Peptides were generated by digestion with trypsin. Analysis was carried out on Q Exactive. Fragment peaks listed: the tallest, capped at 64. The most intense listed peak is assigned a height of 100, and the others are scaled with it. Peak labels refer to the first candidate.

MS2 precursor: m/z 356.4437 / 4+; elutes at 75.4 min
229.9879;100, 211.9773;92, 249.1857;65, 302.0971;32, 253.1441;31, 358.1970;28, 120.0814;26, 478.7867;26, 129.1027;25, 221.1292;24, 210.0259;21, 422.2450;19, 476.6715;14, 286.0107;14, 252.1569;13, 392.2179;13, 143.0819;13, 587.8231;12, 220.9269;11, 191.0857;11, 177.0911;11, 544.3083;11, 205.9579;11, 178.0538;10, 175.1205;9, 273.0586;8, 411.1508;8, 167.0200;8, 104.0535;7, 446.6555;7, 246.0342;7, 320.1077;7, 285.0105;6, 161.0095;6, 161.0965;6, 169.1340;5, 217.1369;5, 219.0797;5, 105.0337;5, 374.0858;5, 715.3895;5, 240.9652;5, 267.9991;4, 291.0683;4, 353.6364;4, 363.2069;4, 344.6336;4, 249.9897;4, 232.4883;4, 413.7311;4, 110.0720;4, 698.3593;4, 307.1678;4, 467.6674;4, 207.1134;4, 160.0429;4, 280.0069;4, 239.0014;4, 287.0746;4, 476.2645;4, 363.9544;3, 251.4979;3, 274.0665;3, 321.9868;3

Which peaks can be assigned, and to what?
175.1205 [y1 +R] | 252.1569 [y4^2+ +ATR] | 715.3895 [y6 +PD] | 358.1970 [y6^2+] | 422.2450 [y7^2+ +K] | 478.7867 [y8^2+ +I] | 544.3083 [y9^2+ +M] | 363.2069 [y9^3+] | 587.8231 [y10^2+ +S] | 392.2179 [y10^3+] | 698.3593 [y6-17] | 413.7311 [y7-17^2+] | 221.1292 [a2] | 104.0535 [imm. M] | 120.0814 [imm. F]

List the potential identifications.
TFSMIKPDATRR
Match probability: 0.99
Could also be: none

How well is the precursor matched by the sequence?
m/z (calc) = 356.4435; error = +0.5 ppm.

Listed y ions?
y1, y4, y6, y7, y8, y9 and y10.

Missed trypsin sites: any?
1 skipped, after R11.